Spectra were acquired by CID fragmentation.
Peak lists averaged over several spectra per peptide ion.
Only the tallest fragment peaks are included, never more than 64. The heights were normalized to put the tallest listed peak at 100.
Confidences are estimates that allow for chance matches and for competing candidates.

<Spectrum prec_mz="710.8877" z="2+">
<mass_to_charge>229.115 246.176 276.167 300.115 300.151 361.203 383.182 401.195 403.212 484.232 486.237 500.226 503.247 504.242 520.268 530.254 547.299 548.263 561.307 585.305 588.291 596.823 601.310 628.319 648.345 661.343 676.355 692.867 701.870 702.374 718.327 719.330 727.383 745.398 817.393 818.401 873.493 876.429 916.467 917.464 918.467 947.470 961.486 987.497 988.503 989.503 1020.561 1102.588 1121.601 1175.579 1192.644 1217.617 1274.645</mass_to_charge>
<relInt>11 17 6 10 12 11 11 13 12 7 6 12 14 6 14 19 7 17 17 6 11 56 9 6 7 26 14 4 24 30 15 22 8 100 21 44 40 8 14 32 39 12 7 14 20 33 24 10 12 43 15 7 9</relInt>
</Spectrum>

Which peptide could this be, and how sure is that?
VEATFKPTSVDVK (prob. 0.99)

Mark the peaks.
y2 at 246.176, y3 at 361.203, y5 at 547.299, y6 at 648.345, y7 at 745.398, y8 at 873.493, y9 at 1020.561, y10 at 1121.601, y10^2 at 561.307, y11 at 1192.644, y11^2 at 596.823, y12^2 at 661.343, b2 at 229.115, b3 at 300.151, b4 at 401.195, b5 at 548.263, b6 at 676.355, b9 at 961.486, b11 at 1175.579, b11^2 at 588.291, b12 at 1274.645, y7-H2O at 727.383, b4-H2O at 383.182, b5-H2O at 530.254, a5 at 520.268, prec-H2O^2 at 701.870, internal FK at 276.167, internal PTSVD at 500.226, prec-H2O^2 13C at 702.374

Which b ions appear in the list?
b2, b3, b4, b5, b6, b9, b11 and b12.

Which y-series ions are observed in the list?
y2, y3, y5, y6, y7, y8, y9, y10, y11 and y12.

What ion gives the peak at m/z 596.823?
Identity of m/z 596.823: y11^2 - the last 11 residues (ATFKPTSVDVK), charge 2+.